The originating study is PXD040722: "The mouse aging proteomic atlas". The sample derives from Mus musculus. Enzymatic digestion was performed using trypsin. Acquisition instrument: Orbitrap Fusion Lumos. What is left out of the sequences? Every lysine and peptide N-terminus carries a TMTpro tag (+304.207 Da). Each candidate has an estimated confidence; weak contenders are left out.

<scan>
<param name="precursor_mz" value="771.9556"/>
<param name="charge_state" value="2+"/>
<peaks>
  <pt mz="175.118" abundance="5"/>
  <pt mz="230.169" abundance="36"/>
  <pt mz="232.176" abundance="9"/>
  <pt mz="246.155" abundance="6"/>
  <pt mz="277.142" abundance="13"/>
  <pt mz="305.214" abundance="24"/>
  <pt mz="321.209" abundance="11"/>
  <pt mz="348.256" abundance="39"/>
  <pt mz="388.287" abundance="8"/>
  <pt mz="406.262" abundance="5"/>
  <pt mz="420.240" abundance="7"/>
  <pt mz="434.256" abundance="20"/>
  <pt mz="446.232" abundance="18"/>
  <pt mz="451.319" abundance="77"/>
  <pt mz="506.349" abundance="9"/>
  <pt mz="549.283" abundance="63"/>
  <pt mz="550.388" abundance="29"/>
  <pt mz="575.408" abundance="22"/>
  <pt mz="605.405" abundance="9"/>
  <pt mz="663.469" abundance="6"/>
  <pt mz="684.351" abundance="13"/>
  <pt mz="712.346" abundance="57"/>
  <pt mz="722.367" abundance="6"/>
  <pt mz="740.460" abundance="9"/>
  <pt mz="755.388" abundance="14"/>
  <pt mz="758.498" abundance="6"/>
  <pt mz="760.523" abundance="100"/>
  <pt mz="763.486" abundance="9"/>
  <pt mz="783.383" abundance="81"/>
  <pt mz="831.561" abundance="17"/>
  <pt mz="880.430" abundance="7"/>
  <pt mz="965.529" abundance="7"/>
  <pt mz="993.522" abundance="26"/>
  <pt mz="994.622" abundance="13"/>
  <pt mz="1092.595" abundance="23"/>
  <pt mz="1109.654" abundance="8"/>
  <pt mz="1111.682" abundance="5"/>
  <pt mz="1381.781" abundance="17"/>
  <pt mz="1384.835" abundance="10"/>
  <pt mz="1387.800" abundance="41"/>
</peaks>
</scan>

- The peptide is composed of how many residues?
  8 amino acid residues.

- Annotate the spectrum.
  {"451.319": "y1", "550.388": "y2", "663.469": "y3", "760.523": "y4", "831.561": "y5", "994.622": "y6", "1109.654": "y7", "434.256": "b1", "549.283": "b2", "712.346": "b3", "783.383": "b4", "880.430": "b5", "993.522": "b6", "1092.595": "b7", "406.262": "a1", "684.351": "a3", "755.388": "a4", "965.529": "a6", "305.214": "intact tag"}

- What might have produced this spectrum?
  EDYAPLVK
Conf.: confident, 99%
Next best: none

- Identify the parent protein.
  ADP-ribosyl cyclase/cyclic ADP-ribose hydrolase 1 (Cd38, P56528), residues 108 to 115.

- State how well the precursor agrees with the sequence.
  The calculated m/z is 771.9548, so the error is +1.0 ppm.

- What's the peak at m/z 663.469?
  The ion y3 accounts for m/z 663.469: the last 3 residues (LVK), charge 1+.

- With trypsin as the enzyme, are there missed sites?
  No missed sites.